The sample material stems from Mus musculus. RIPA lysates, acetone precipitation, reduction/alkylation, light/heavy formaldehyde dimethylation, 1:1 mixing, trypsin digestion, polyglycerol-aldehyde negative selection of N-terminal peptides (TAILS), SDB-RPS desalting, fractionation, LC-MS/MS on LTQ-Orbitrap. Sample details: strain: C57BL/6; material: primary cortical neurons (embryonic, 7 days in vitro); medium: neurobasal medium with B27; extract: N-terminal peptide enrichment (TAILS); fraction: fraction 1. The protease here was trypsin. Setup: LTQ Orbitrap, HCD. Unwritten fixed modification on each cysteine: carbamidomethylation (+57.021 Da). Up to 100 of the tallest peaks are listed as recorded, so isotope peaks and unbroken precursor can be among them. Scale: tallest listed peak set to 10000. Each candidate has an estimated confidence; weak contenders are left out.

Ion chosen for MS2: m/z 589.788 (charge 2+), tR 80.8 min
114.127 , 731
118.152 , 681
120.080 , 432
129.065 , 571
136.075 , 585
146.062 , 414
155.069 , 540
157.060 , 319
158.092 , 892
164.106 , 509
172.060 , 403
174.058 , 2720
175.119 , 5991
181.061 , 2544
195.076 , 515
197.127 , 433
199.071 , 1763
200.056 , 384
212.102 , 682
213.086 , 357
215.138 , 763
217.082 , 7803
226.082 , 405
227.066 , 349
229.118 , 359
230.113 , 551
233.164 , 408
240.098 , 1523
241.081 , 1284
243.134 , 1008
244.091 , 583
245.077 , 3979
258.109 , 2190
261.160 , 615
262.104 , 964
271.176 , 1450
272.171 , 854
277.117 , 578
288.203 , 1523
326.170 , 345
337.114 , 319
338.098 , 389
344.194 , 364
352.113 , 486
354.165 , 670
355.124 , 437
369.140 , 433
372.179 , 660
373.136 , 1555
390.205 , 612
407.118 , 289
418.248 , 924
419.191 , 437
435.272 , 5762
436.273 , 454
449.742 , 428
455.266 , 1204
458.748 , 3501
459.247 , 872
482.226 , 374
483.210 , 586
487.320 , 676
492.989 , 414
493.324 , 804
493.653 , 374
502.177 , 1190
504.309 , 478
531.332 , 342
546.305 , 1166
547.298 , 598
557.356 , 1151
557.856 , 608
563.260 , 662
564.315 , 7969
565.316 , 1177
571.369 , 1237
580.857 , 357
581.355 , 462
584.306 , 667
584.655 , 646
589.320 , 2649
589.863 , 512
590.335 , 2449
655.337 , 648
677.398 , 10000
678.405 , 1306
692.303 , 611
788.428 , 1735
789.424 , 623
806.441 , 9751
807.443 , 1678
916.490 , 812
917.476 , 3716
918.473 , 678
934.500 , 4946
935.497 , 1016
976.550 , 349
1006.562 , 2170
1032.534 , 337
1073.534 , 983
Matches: {"DEQEIEFLR": "99%"}
Explained intensity: 68%
Bond coverage: 7 of 8
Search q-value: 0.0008
From protein: Janus kinase and microtubule-interacting protein 1 (Jakmip1, Q8BVL9)
Position in protein: 391-399
Neutral mass: 1177.561 Da
Stretches of unproven order: D1-E2
Marked peaks: 120.080: immonium F | 158.092: y1-NH3 | 175.119: y1 | 215.138: int EI-CO | 217.082: a2 | 227.066: b2-H2O | 230.113: int EQ-CO | 233.164: int FL-CO | 240.098: int EQ-H2O | 243.134: int EI | 245.077: b2 | 258.109: int EQ | 261.160: int FL | 271.176: y2-NH3 | 277.117: int EF | 288.203: y2 | 354.165: int EIE-H2O | 355.124: b3-H2O | 372.179: int EIE | 373.136: b3 | 390.205: int IEF | 418.248: y3-NH3 | 435.272: y3 | 436.273: y3 13C | 458.748: y7-H2O 2+ | 459.247: y7-H2O 2+ 13C | 502.177: b4 | 546.305: y4-H2O | 564.315: y4 | 565.316: y4 13C | 677.398: y5 | 678.405: y5 13C | 788.428: y6-H2O | 789.424: y6-H2O 13C | 806.441: y6 | 807.443: y6 13C | 916.490: y7-H2O | 917.476: y7-NH3 | 918.473: y7-NH3 13C | 934.500: y7 | 935.497: y7 13C